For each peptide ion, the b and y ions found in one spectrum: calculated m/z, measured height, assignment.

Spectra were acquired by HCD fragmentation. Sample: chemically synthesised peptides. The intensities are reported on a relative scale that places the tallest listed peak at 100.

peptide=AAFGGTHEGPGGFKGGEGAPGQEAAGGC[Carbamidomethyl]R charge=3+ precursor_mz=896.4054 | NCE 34
(1002.442,100%) "y10"
(501.725,31%) "y10 2+"
(1373.586,21%) "y15"
(591.267,21%) "y6"
(1130.501,19%) "y12"
(905.389,17%) "y9"
(720.309,16%) "y7"
(520.230,14%) "y5"
(520.233,14%) "b12 2+"
(771.342,14%) "b8"
(958.937,14%) "y21 2+"
(449.193,12%) "y4"
(1186.528,12%) "b13"
(828.363,11%) "b9"
(1316.565,9%) "y14"
(751.344,8%) "y16 2+"
(1039.459,8%) "b12"
(843.387,7%) "b19 2+"
(642.299,7%) "b7"
(930.426,7%) "y20 2+"
(1073.479,7%) "y11"
(848.368,7%) "y8"
(1199.533,6%) "y26 2+"
(143.081,6%) "b2"
(1091.988,5%) "y23 2+"
(175.119,5%) "y1"
(779.358,4%) "b17 2+"
(807.868,4%) "b18 2+"
(1023.458,4%) "y22 2+"
(1685.767,4%) "b19"
(1259.543,4%) "y13"
(982.438,3%) "b11"
(1273.067,3%) "y27 2+"
(714.836,3%) "b16 2+"
(1171.022,3%) "y25 2+"
(1501.681,3%) "y16"
(984.453,3%) "b22 2+"
(1142.512,2%) "y24 2+"
(392.171,2%) "y3"
(1314.623,2%) "b14"
(290.150,2%) "b3"
(335.150,2%) "y2"
(347.171,2%) "b4"
(630.275,2%) "y13 2+"
(853.389,1%) "y18 2+"
(537.243,1%) "y11 2+"
(505.241,1%) "b6"
(687.297,1%) "y15 2+"

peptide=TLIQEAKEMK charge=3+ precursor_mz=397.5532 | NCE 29
(735.371,100%) "y6"
(488.760,73%) "y8 2+"
(863.429,51%) "y7"
(278.153,42%) "y2"
(215.139,40%) "b2"
(432.218,38%) "y7 2+"
(606.328,30%) "y5"
(147.113,30%) "y1"
(535.291,19%) "y4"
(407.196,17%) "y3"
(545.302,11%) "y9 2+"
(303.668,7%) "y5 2+"
(976.513,2%) "y8"
(328.223,2%) "b3"

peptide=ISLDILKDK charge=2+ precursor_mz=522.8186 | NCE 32
(931.546,100%) "y8"
(201.123,66%) "b2"
(731.430,66%) "y6"
(844.514,63%) "y7"
(466.277,52%) "y8 2+"
(503.319,35%) "y4"
(616.403,34%) "y5"
(422.761,33%) "y7 2+"
(390.235,29%) "y3"
(429.234,27%) "b4"
(262.140,17%) "y2"
(542.318,11%) "b5"
(147.113,10%) "y1"
(366.219,4%) "y6 2+"
(898.524,3%) "b8"
(314.207,2%) "b3"
(308.705,2%) "y5 2+"
(655.403,1%) "b6"
(783.497,1%) "b7"

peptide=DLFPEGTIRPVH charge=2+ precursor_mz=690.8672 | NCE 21
(503.277,100%) "y9 2+"
(1005.548,35%) "y9"
(576.812,30%) "y10 2+"
(229.118,14%) "b2"
(376.187,12%) "b3"
(156.077,7%) "y1"
(779.452,5%) "y7"
(352.198,4%) "y3"
(633.354,4%) "y11 2+"
(508.299,3%) "y4"
(1225.658,3%) "b11"
(908.495,3%) "y8"
(1029.536,2%) "b9"
(621.383,2%) "y5"
(722.431,1%) "y6"
(602.282,1%) "b5"
(1152.616,1%) "y10"
(760.351,1%) "b7"
(473.239,1%) "b4"